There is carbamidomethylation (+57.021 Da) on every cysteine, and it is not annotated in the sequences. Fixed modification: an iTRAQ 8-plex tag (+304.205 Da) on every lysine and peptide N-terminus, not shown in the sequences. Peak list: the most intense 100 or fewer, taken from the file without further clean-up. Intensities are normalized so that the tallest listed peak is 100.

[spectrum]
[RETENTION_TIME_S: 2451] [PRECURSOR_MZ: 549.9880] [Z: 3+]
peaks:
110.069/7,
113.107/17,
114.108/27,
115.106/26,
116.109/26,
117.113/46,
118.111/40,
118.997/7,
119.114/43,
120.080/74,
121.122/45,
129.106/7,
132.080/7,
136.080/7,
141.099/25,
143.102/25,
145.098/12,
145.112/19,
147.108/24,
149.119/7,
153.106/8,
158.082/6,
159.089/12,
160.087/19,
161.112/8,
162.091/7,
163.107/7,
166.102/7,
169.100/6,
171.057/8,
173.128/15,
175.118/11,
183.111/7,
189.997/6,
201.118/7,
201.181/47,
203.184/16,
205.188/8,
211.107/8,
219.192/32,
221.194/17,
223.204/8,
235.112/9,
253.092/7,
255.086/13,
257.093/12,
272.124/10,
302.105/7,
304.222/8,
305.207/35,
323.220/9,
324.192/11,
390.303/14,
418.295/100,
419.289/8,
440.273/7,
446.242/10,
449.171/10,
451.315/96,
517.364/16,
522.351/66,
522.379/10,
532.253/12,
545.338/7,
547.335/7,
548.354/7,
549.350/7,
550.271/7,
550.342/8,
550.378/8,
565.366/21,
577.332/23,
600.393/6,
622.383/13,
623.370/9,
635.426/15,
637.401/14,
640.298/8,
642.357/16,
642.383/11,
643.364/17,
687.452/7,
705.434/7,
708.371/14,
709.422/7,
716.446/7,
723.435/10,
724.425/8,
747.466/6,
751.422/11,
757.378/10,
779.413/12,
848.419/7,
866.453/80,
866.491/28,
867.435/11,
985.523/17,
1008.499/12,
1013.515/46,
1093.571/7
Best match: IFGEDFIAK
Certainty: 99%
Close rivals: none found
Share of listed intensity explained: 44%; Cleavages seen: 8 of 8; Protein: Heat shock 70 kDa protein 12B (Hspa12b, Q9CZJ2); Location: 367-375; Species: Mus musculus; Precursor neutral mass: 1646.942 Da
Peak identities: 113.107 tag reporter, 114.108 tag reporter, 115.106 tag reporter, 116.109 tag reporter, 117.113 tag reporter, 118.111 tag reporter, 119.114 tag reporter, 121.122 tag reporter, 390.303 a1, 418.295 b1, 451.315 y1, 522.351 y2, 565.366 b2, 622.383 b3, 635.426 y3, 723.435 a4, 751.422 b4, 866.453 b5, 985.523 a6, 1013.515 b6

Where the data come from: The sample material stems from Mus musculus. Cell pellets after 24 h inhibitor or DMSO treatment; tryptic digestion, iTRAQ 8-plex labelling, peptide fractionation, LC-MS/MS on TripleTOF 5600, quantification with ProteinPilot. Digestion: trypsin. Acquisition instrument: TripleTOF 5600.